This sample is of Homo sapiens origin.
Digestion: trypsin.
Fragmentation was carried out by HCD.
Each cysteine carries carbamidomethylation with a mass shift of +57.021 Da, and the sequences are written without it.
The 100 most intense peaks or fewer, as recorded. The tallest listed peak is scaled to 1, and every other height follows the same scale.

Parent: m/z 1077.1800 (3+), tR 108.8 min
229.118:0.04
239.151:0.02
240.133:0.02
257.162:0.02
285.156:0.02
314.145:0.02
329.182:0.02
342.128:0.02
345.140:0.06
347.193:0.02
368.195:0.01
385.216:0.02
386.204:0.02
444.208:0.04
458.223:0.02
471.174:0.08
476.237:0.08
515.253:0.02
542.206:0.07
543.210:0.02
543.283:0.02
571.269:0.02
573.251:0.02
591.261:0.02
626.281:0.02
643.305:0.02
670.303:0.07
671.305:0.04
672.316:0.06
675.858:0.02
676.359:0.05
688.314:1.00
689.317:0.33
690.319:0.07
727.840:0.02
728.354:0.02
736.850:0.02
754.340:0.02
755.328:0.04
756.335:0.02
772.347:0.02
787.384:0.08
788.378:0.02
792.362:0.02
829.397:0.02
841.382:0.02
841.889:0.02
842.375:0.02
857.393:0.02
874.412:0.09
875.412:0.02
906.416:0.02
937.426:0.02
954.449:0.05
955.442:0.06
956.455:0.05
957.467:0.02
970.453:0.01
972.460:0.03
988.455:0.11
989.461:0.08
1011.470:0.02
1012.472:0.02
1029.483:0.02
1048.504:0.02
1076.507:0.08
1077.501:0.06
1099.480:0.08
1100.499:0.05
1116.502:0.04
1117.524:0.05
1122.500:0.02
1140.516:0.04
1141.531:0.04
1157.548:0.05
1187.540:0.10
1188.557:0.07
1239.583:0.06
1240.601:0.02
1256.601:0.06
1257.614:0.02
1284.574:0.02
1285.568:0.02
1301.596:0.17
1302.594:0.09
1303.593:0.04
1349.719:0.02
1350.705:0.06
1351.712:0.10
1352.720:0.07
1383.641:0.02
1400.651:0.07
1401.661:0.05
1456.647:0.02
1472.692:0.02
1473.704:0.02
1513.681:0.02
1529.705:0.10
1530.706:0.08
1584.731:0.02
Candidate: QKQEEESLGQVTDQVEVNAQNSVPDEEAK selected as M+1
Match confidence: 0.85
Molecular formula: C132H214N38O56
Theoretical neutral mass: 3227.5066 Da
Backbone bonds with an ion: 21 of 28
Protein: Caldesmon (CALD1, Q05682)
Position in protein: 52-80
Protein's organism: Homo sapiens
Observed mass: 3228.518 Da (M+1 peak)
Assignments: 229.12 internal VE, 239.15 b2-H2O, 240.13 b2-NH3, 257.16 b2, 285.16 internal GQV, 314.15 internal NAQ, 329.18 y3-H2O, 342.13 internal PDE, 345.14 internal TDQ, 347.19 y3, 368.20 b3-NH3, 385.22 b3, 386.20 internal KQE, 444.21 internal QVTD, 458.22 y4-H2O, 471.17 internal PDEE, 476.24 y4, 515.25 b9²⁺, 542.21 internal PDEEA, 543.21 internal PDEEA isotope, 573.25 y5-H2O, 591.26 y5, 626.28 b5-NH3, 643.31 b5, 670.30 y6-H2O, 671.31 y6-H2O isotope, 688.31 y6, 689.32 y6 isotope, 690.32 y6 2nd isotope, 727.84 b13-H2O²⁺, 736.85 b13²⁺, 754.34 b6-H2O, 755.33 b6-NH3, 756.34 b6-NH3 isotope, 772.35 b6, 787.38 y7, 792.36 b14-NH3²⁺, 841.38 b7-H2O, 857.39 y8-NH3, 874.41 y8, 875.41 y8 isotope, 906.42 b16-NH3²⁺, 954.45 b8-H2O, 955.44 b8-NH3, 970.45 y9-H2O, 972.46 b8, 988.46 y9, 989.46 y9 isotope, 1011.47 b9-H2O, 1012.47 b9-H2O isotope, 1029.48 b9, 1048.50 b19-NH3²⁺, 1099.48 y10-NH3, 1116.50 y10, 1140.52 b10-NH3, 1157.55 b10, 1187.54 y11, 1239.58 b11-NH3, 1256.60 b11, 1257.61 b11 isotope, 1284.57 y12-NH3, 1285.57 y12-NH3 isotope, 1301.60 y12, 1302.59 y12 isotope, 1303.59 y12 2nd isotope, 1383.64 y13-NH3, 1400.65 y13, 1401.66 y13 isotope, 1472.69 b13, 1473.70 b13 isotope, 1529.71 y14, 1530.71 y14 isotope